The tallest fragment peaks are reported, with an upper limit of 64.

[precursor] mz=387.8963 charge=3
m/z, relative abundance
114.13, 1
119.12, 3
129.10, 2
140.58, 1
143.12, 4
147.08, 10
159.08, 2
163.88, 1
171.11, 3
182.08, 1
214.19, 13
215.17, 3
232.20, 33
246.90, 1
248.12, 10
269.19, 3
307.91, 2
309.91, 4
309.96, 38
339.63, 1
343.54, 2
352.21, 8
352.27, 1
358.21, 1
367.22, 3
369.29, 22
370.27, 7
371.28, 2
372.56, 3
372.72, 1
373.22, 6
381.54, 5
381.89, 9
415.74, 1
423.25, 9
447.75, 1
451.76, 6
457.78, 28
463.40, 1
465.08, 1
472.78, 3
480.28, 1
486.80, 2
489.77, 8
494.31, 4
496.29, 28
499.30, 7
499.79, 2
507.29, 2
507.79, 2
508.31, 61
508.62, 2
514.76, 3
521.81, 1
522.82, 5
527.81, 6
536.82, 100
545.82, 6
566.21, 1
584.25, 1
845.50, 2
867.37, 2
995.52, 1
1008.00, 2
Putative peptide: AVKFQRAITGA [0.98]
Modifications: none
Molecular formula: C52H88N16O14
Bond coverage: 5 of 10
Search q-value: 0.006
Protein match: Large ribosomal subunit protein eL24 (RPL24, P83731)
Organism: Homo sapiens
Observed mass: 1160.667 Da
Assigned peaks:
  143.12 a2
  147.08 y2
  159.08 int(TG)
  171.11 b2
  248.12 y3
  381.89 prec-H2O^3
  457.78 b8^2
  496.29 y9^2
  499.30 b9-H2O^2
  499.79 b9-NH3^2
  508.31 b9^2
  527.81 b10-H2O^2
  536.82 b10^2
  545.82 y10^2

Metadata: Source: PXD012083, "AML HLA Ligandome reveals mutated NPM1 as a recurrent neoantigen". The sample derives from Homo sapiens. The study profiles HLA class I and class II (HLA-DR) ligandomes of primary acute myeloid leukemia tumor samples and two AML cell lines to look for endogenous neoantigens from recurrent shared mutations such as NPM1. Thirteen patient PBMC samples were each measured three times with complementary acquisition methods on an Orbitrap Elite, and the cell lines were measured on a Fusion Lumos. The sample: material: peripheral blood mononuclear cells; clinical group: acute myeloid leukemia; extract: HLA-bound peptides (immunoprecipitation). Protease: none. Dissociation method: CID.